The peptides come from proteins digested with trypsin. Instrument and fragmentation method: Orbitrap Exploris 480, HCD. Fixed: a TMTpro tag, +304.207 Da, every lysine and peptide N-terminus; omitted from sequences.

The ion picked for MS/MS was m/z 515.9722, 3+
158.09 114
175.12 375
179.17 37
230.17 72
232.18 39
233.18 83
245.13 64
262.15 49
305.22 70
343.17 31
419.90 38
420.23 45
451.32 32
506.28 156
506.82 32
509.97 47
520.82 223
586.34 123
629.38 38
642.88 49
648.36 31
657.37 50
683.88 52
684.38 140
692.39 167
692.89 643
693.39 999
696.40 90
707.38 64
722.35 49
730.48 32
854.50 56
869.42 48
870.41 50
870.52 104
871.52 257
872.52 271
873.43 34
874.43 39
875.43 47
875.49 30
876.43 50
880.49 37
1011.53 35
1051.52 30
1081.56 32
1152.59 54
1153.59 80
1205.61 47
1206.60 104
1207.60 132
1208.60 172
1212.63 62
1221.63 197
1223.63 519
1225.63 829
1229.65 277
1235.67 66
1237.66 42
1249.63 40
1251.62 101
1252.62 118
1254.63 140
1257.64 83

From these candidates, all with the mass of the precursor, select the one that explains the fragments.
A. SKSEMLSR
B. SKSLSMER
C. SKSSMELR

Candidate A. Matching the b and y ions to the spectrum gives 7 for A, 2 for B and 2 for C.

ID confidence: firm, 99%
Peak identities: y1 = 175.12 | b4(2+) = 520.82 | y4 = 506.28 | b5(2+) = 586.34 | y1-17 = 158.09 | whole tag = 305.22 | y2-17 = 245.13 | y6 = 722.35 | y2 = 262.15 | b6(2+) = 642.88 | precursor-18(3+) = 509.97